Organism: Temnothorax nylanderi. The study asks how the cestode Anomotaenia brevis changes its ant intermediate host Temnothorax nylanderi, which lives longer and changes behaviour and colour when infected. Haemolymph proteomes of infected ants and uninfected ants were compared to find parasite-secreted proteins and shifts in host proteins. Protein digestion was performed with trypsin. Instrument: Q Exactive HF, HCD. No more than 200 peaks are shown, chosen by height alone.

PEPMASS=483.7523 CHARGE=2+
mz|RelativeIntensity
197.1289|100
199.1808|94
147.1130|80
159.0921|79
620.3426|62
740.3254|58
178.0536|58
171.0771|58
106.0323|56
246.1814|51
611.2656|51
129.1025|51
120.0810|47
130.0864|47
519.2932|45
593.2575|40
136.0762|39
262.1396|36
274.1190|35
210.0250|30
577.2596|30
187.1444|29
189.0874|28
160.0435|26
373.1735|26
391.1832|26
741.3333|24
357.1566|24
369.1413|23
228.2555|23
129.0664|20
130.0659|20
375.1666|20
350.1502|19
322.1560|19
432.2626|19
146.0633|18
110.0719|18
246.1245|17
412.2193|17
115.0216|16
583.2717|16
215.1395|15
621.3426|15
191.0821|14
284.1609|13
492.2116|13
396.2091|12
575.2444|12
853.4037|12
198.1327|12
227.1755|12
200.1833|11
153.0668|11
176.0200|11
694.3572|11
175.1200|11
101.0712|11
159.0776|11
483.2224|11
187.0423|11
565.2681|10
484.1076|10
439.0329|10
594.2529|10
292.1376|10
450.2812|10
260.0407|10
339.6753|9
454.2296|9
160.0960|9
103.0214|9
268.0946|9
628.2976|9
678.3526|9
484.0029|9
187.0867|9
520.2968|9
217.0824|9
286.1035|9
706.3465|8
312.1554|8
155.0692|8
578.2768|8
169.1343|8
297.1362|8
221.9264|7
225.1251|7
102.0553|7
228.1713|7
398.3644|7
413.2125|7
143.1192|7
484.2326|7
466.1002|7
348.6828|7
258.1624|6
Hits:
1) LIYWEDK | very strong, 99%
Modifications: none
Chemical formula: C47H67N9O13
Calculated monoisotopic mass: 965.4858 Da
Precursor error: +4.4 ppm
Share of listed intensity explained: 30%
Cleavages seen: 6 of 6
Precursor neutral mass: 965.490 Da
Order not shown by the fragments: none
Interpreted peaks:
y1 147.1130
y2 262.1396
y3 391.1832
y4 577.2596
y5 740.3254
y6 853.4037
b2 227.1755
y1-H2O 129.1025
y1-NH3 130.0864
y3-H2O 373.1735
a2 199.1808
Imm-E 102.0553
Imm-Y 136.0762
Imm-W 159.0921
Imm-W isotope 160.0960
a2 isotope 200.1833
y5 isotope 741.3333